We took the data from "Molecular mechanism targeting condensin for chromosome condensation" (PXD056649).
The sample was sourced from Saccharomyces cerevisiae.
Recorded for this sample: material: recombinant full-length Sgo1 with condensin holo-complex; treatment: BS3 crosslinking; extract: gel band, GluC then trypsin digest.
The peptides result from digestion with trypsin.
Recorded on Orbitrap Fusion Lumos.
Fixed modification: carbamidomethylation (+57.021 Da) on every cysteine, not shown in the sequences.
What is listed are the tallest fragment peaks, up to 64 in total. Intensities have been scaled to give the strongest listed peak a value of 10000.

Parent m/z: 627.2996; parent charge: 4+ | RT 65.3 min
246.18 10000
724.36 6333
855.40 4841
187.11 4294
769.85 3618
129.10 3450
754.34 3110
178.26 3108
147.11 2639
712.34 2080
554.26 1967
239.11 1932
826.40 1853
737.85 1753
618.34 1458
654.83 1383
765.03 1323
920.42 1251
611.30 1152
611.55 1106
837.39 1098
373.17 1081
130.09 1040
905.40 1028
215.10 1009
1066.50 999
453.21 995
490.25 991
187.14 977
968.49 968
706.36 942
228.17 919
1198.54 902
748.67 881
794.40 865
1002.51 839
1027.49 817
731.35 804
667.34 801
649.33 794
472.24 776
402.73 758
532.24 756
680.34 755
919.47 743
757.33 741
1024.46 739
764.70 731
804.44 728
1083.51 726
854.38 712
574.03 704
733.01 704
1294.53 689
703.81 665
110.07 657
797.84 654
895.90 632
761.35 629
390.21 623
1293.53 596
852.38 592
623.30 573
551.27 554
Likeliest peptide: DVTHTLGMLDDNKM(+15.99)DSVKEDVK
Conf.: near certain
Molecular formula: C103H172N28O40S2
Share of listed intensity explained: 81%
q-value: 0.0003
Protein match: Structural maintenance of chromosomes protein 4 (SMC4, Q12267)
Protein positions: 1121-1142
Protein's organism: Saccharomyces cerevisiae
Precursor neutral mass: 2505.169 Da
Residues the ladder does not order: D1-V2, T3-H4, N12-K13, S16-V17, E19-D20
Peak labels:
246.18 10000 y2
724.36 6333 b7
855.40 4841 b8
187.11 4294 a2
769.85 3618 y13++
129.10 3450 y1-H2O
754.34 3110 b20+++
178.26 3108 unassigned
147.11 2639 y1
712.34 2080 y12++
554.26 1967 b5
239.11 1932 int. TH
826.40 1853 y14++
737.85 1753 y13-CH4SO++
618.34 1458 y5
654.83 1383 y11++
765.03 1323 y20+++ 13C
920.42 1251 unassigned
611.30 1152 parent-CH4SO++++
611.55 1106 parent-CH4SO++++ 13C
837.39 1098 b8-H2O
373.17 1081 int. KED
130.09 1040 y1-NH3
905.40 1028 unassigned
215.10 1009 b2
1066.50 999 y9
453.21 995 b4
490.25 991 y4
187.14 977 unassigned
968.49 968 b9
706.36 942 b7-H2O
228.17 919 y2-H2O
1198.54 902 b11
748.67 881 unassigned
794.40 865 y14-CH4SO++
1002.51 839 y9-CH4SO
1027.49 817 y18++
731.35 804 unassigned
667.34 801 b6
649.33 794 b6-H2O
472.24 776 y4-H2O
402.73 758 y7++
532.24 756 unassigned
680.34 755 y12-CH4SO++
919.47 743 y8
757.33 741 unassigned
1024.46 739 unassigned
764.70 731 y20+++
804.44 728 y7
1083.51 726 b10
854.38 712 unassigned
574.03 704 unassigned
733.01 704 unassigned
1294.53 689 unassigned
703.81 665 unassigned
110.07 657 immonium H
797.84 654 unassigned
895.90 632 unassigned
761.35 629 y13-NH3++
390.21 623 unassigned
1293.53 596 unassigned
852.38 592 unassigned
623.30 573 unassigned
551.27 554 y14+++